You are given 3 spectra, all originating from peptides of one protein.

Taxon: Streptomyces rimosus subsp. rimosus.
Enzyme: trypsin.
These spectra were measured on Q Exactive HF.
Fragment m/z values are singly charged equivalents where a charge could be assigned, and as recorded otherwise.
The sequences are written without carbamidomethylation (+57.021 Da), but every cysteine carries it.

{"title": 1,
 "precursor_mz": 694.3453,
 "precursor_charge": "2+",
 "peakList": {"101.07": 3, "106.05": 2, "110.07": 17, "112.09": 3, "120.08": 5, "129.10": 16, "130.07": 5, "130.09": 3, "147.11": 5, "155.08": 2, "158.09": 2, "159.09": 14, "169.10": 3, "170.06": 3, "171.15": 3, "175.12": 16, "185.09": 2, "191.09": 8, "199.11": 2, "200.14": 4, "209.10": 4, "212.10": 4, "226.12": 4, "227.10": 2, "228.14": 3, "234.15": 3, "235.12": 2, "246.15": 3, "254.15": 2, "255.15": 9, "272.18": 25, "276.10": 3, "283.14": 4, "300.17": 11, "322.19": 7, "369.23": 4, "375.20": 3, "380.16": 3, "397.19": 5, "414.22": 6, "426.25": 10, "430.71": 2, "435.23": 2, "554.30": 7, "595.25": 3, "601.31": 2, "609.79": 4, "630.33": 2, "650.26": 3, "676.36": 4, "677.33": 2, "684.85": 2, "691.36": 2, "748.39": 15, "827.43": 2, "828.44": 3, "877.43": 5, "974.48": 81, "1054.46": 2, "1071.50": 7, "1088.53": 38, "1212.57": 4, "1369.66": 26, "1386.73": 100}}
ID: WLNPEGHQGPPR, very high
Matched peaks: Imm-Q = 101.07, Imm-H = 110.07, Imm-R-NH3 = 112.09, internal GP = 155.08, y1-NH3 = 158.09, Imm-W = 159.09, y1 = 175.12, internal PE-CO = 199.11, internal NP = 212.10, internal PE = 227.10, internal LN = 228.14, y2-NH3 = 255.15, y2 = 272.18, internal QGP = 283.14, b2 = 300.17, y3 = 369.23, b3-NH3 = 397.19, b3 = 414.22, y4 = 426.25, y8-NH3²⁺ = 430.71, y5 = 554.30, y11²⁺ = 601.31, y6 = 691.36, y7 = 748.39, y8 = 877.43, y9 = 974.48, y10-NH3 = 1071.50, y10 = 1088.53

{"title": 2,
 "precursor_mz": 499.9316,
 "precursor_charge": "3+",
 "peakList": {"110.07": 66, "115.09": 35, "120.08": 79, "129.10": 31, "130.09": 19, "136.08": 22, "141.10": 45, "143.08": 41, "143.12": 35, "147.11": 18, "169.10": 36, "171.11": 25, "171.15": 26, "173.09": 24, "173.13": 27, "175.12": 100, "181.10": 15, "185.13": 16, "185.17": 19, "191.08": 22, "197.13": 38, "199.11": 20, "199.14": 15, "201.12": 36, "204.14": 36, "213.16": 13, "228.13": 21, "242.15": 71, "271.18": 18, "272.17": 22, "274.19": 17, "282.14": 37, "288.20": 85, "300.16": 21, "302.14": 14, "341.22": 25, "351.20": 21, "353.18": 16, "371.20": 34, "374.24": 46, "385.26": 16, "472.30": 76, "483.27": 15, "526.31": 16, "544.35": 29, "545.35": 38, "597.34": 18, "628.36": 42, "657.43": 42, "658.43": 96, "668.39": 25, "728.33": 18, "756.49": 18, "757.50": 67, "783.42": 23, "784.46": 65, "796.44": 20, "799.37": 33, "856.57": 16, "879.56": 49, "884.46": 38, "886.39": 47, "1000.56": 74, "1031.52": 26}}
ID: APAGGLFTDAATHLR, very high
Matched peaks: Imm-H = 110.07, Imm-F = 120.08, a2 = 141.10, b2 = 169.10, y1 = 175.12, internal GGL = 228.13, y2-NH3 = 271.18, y2 = 288.20, y4 = 526.31, y5 = 597.34, y6 = 668.39, y7 = 783.42, y8 = 884.46, y9 = 1031.52

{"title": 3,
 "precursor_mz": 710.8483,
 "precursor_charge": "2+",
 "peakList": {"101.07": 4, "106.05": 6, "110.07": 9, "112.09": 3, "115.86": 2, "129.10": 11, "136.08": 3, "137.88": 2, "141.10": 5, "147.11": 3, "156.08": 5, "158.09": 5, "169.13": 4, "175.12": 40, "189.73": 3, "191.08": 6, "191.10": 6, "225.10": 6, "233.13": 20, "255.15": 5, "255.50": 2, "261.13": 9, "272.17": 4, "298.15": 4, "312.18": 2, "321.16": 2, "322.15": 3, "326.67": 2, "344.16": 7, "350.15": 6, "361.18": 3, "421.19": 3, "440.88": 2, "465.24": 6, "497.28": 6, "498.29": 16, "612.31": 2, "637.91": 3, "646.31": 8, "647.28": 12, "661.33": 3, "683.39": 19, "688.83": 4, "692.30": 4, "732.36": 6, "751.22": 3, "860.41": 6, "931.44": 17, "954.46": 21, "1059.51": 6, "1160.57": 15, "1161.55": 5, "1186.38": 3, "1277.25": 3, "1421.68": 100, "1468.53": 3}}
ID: M(ox)ITQAQAQATADR, very high
Matched peaks: Imm-Q = 101.07, Imm-R-NH3 = 112.09, y1-NH3 = 158.09, y1 = 175.12, a2 = 233.13, b2 = 261.13, y6-H2O²⁺ = 322.15, b3-H2O = 344.16, y3 = 361.18, y6 = 661.33, y7 = 732.36, y8 = 860.41, y9 = 931.44, y10 = 1059.51, y11 = 1160.57

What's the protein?
Nucleic acid/nucleotide deaminase of polymorphic system toxin (SRIMR7_10590, A0ABY3YZ05).

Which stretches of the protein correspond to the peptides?
MITQAQAQATADR (1-13), WLNPEGHQGPPR (14-25), APAGGLFTDAATHLR (303-317).

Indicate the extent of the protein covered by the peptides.
40 of its 442 residues (9%).